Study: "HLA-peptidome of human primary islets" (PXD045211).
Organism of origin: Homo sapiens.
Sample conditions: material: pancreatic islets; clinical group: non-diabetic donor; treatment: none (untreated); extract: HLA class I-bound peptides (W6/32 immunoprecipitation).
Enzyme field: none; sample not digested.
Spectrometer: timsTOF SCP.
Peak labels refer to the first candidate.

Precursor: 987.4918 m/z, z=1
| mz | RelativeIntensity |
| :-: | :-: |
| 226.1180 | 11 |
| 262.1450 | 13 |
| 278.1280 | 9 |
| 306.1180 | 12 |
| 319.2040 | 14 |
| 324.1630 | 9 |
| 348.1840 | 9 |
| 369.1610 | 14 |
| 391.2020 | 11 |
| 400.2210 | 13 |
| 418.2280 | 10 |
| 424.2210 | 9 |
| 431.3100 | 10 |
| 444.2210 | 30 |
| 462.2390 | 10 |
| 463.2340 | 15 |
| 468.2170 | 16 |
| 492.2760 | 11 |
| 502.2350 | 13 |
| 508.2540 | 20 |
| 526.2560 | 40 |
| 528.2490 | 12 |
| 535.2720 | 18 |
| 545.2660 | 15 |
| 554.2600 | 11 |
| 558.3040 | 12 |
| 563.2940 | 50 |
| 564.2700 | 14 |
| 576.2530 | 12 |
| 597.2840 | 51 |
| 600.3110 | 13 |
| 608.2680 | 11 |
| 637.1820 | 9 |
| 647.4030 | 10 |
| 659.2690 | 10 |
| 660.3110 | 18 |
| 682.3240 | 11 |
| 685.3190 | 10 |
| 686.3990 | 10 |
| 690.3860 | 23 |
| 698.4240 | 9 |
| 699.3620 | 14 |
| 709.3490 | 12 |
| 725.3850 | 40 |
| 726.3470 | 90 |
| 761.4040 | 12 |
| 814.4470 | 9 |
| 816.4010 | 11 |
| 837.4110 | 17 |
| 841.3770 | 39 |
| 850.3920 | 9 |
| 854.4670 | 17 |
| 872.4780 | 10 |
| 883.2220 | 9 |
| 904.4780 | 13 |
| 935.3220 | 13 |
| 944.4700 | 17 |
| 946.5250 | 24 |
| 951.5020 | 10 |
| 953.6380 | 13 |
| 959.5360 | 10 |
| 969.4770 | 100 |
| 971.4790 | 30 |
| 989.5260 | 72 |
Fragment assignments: y2 +DK 262.15, y4 +TY 526.26, y5 +A 597.28, y6 +K 725.39, b3 +FDK 391.20, b4 +A 462.24, b5 +T 563.29, b6 +Y 726.35, b7 +D 841.38, y4-H2O 508.25, b4-H2O 444.22, b5-H2O 545.27, b6-NH3 709.35, parent-H2O 969.48
Possible sequences:
  FDKATYDK: 0.99
Theoretical neutral mass: 986.4709 Da; Error: +13.8 ppm; Cleavages seen: 6 of 7; Protein: Small ribosomal subunit protein eS25 (RPS25, P62851); Position in protein: 50-57; Stretches of unproven order: F1-D2